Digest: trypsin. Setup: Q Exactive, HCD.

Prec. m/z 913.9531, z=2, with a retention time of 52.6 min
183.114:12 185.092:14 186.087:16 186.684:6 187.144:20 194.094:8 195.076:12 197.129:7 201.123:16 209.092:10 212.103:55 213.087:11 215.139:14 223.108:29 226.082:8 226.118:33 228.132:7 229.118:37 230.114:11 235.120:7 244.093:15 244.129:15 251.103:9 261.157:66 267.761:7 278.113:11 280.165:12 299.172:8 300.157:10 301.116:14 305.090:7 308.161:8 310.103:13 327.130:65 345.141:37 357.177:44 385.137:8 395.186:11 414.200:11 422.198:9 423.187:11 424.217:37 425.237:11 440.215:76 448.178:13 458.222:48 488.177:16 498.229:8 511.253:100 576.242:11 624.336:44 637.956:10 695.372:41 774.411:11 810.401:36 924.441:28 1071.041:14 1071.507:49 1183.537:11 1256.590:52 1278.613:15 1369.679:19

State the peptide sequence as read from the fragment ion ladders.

From precursor m/z 913.9531 and charge 2+, the neutral mass comes to 1825.892 Da.

Starting from water plus a proton (19.018), the y series reads from the C-terminus:
y2 261.157: +242.139 = perhaps E + L/I, or K + N (order unknown)
y3 424.217: +163.060 = Y
y4 511.253: +87.036 = S
y5 624.336: +113.083 = L/I
y6 695.372: +71.036 = A
y7 810.401: +115.029 = D
y8 924.441: +114.040 = N
y9 1071.507: +147.066 = F
y11 1256.590: +185.083 = perhaps A + N, or G + Q (order unknown)
y12 1369.679: +113.089 = L/I
Between the last y ion and the whole peptide (MH+): 457.22 = an unread stretch

b fragments, read from the N-terminus, starting with one proton (1.007):
b2 229.118: +228.111 = perhaps D + L/I, or E + V, or M + P (order unknown)
b3 357.177: +128.059 = Q
b4 458.222: +101.045 = T

That gives <gap 228.111>QTL<gap 185.083>FNDALSY<gap 242.139>; these steps do not settle the rest. Read L as L or I.

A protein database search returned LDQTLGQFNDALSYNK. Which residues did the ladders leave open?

LD weighs 228.111, for the gap of 228.111.
GQ weighs 185.080, for the gap of 185.083.
NK weighs 242.138, for the gap of 242.139.
Total: 1825.885 Da calculated, 1825.892 Da from the precursor.

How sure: 0.99
Matched peaks:
- GQ internal, 186.087
- TL-CO internal, 187.144
- TL-H2O internal, 197.129
- a2, 201.123
- QT-H2O internal, 212.103
- TL internal, 215.139
- SY-CO internal, 223.108
- b2, 229.118
- QT internal, 230.114
- DQ internal, 244.093
- y2-NH3, 244.129
- SY internal, 251.103
- y2, 261.157
- YN internal, 278.113
- LGQ internal, 299.172
- DAL internal, 300.157
- NDA internal, 301.116
- DQT-H2O internal, 327.130
- DQT internal, 345.141
- b3, 357.177
- NDAL internal, 414.200
- y3, 424.217
- b4-H2O, 440.215
- b4, 458.222
- y4, 511.253
- y5, 624.336
- y6, 695.372
- y7, 810.401
- y8, 924.441
- y9, 1071.507
- y11, 1256.590
- y12, 1369.679